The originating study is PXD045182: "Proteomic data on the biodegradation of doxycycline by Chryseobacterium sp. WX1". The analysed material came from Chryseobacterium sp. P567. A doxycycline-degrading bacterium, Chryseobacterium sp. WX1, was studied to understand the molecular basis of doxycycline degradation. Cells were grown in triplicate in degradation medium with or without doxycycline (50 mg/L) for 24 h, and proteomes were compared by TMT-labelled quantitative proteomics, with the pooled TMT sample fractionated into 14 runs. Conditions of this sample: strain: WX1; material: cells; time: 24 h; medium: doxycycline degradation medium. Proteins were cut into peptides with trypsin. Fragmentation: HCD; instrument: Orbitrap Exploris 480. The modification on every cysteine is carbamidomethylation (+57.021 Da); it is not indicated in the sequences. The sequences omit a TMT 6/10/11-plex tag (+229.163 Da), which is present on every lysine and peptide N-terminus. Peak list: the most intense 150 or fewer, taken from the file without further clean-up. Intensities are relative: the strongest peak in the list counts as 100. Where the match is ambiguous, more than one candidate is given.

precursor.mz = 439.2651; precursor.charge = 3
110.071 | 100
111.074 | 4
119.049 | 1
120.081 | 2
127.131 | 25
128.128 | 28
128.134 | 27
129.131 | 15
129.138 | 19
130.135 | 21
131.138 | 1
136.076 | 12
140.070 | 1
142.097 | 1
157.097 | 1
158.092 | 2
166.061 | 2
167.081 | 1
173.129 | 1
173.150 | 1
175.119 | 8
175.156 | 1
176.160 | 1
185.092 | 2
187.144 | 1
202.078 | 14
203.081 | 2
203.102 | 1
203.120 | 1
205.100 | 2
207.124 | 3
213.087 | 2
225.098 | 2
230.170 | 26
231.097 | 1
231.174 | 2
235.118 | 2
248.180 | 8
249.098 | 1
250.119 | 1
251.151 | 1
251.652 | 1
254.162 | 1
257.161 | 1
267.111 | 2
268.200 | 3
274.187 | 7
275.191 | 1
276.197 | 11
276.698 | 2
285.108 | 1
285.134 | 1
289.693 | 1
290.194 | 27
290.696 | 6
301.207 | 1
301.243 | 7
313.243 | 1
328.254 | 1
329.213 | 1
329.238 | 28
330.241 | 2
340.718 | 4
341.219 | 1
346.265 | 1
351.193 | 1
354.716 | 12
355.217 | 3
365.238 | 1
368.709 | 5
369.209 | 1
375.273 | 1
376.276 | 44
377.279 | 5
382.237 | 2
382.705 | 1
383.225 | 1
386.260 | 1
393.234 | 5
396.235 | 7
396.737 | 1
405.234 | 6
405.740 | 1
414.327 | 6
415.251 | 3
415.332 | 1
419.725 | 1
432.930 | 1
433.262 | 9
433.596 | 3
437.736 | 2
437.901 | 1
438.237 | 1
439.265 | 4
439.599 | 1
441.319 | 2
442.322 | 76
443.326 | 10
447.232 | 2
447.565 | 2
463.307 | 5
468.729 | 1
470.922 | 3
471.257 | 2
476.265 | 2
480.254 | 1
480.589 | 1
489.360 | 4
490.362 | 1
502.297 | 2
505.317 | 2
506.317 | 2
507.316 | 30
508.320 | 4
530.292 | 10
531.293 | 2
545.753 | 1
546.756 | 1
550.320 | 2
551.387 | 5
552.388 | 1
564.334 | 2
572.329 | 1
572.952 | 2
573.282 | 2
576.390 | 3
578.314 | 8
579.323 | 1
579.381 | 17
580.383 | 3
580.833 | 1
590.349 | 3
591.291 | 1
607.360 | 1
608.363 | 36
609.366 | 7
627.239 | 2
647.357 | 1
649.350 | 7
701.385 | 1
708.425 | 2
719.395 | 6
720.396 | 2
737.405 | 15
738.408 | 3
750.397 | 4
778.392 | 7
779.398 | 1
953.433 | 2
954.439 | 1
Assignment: VIHETMK
Match confidence: near certain
Molecular formula: C53[13C]8H104N12[15N]2O15S; Calculated mass: 1314.7735 Da; Error: -0.1 ppm; Bonds covered: 6 of 6; From protein: Glycosyl transferase family 2 (AOB46_07170, A0A0N0IX91); Precursor neutral mass: 1314.773 Da
Fragment ions:
mz,ion
110.071,imm(H)
111.074,imm(H) M+1
127.131,tag reporter
128.128,tag reporter
128.134,tag reporter
129.131,tag reporter
129.138,tag reporter
130.135,tag reporter
131.138,tag reporter
203.102,int(ET-CO)
213.087,int(ET-H2O)
230.170,intact tag
231.097,int(ET)
231.174,intact tag M+1
249.098,int(HE-H2O)
251.151,int(IH)
254.162,y2^2+
267.111,int(HE)
290.194,b3^2+
290.696,b3^2+ M+1
301.243,a1
329.238,b1
330.241,b1 M+1
354.716,b4^2+
355.217,b4^2+ M+1
376.276,y1
377.279,y1 M+1
396.235,b5-H2O^2+
396.737,b5-H2O^2+ M+1
414.327,a2
415.332,a2 M+1
433.262,parent-H2O^3+
433.596,parent-H2O^3+ M+1
439.265,parent^3+
439.599,parent^3+ M+1
442.322,b2
443.326,b2 M+1
507.316,y2
508.320,y2 M+1
551.387,a3
552.388,a3 M+1
579.381,b3
580.383,b3 M+1
590.349,y3-H2O
608.363,y3
609.366,y3 M+1
708.425,b4
719.395,y4-H2O
720.396,y4-H2O M+1
737.405,y4
738.408,y4 M+1